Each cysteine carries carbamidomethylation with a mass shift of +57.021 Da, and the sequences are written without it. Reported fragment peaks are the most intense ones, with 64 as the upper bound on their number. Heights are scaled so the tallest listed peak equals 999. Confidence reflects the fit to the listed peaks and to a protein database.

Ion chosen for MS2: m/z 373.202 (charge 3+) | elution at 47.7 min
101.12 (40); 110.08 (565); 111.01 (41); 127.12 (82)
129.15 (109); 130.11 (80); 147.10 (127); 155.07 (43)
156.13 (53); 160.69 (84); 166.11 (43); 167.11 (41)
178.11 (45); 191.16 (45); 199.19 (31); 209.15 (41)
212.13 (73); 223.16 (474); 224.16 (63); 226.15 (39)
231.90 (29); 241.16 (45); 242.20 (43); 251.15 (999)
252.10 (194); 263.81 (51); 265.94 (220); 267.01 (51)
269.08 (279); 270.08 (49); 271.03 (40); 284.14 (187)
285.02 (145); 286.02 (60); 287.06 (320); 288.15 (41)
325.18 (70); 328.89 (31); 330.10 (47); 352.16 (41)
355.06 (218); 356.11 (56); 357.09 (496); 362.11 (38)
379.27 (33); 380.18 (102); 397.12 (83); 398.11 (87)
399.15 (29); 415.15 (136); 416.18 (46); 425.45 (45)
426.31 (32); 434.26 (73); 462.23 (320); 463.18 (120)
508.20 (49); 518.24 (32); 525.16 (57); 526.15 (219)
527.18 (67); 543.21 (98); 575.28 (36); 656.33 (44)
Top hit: HLPNLQMHK 0.99
Formula: C49H80N16O12S | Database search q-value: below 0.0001
Peak assignments: 110.08 imm. H; 129.15 y_1-H2O; 147.10 y_1; 223.16 a_2; 251.15 b_2; 284.14 y_2; 352.16 b_6 2+; 397.12 y_3-H2O; 398.11 y_3-NH3; 399.15 y_3-NH3 isotope; 415.15 y_3; 416.18 y_3 isotope; 462.23 b_4; 463.18 b_4 isotope; 543.21 y_4; 575.28 b_5; 656.33 y_5

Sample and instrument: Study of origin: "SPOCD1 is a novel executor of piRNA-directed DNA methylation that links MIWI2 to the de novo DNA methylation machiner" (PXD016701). The sample is from Mus musculus. Experimental condition: material: foetal testis; time: embryonic day 16.5; genotype: Spocd1 HA-tagged (Spocd1HA/+); treatment: benzonase; extract: anti-HA immunoprecipitation. For digestion, trypsin was used. Run on Orbitrap Fusion Lumos, fragmented with HCD. Fragments were measured at unit resolution, so match them within 0.5 m/z.